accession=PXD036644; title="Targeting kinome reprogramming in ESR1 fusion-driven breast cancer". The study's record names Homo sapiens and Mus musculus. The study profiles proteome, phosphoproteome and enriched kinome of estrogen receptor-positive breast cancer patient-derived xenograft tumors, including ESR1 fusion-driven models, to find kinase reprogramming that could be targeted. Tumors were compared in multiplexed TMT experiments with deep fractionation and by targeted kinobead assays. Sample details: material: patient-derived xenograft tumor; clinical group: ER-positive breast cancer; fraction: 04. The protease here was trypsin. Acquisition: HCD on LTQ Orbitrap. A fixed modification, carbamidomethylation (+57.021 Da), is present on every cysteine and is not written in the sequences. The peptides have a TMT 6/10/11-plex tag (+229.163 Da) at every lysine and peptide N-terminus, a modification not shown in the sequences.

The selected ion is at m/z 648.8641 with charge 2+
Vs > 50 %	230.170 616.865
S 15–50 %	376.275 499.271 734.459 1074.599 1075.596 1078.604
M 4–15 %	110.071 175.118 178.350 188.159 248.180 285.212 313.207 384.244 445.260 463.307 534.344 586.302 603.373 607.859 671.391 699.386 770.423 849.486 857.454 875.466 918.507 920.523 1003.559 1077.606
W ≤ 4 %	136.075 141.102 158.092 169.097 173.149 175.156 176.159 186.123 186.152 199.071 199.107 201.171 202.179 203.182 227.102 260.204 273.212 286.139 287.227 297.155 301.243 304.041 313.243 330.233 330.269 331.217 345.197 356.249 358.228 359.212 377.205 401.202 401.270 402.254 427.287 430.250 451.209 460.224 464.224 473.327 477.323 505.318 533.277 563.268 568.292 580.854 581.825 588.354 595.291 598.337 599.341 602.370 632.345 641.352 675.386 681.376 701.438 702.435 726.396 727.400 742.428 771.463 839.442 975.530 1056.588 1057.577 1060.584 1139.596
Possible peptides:
#1 M(+15.99)ADSLASK (99%)
Mods: oxidation on M1 | Error: -1.9 ppm | Observed mass: 1295.714 Da | Order not fixed by the main ion series: S4-L5
Peaks accounted for: 376.275 is y1, 463.307 is y2, 534.344 is y3, 734.459 is y5, 849.486 is y6, 920.523 is y7, 377.205 is b1, 563.268 is b3, 384.244 is b2-64, 499.271 is b3-64, 586.302 is b4-64, 699.386 is b5-64, 770.423 is b6-64, 857.454 is b7-64, 616.865 is parent-64^2, 230.170 is cleaved tag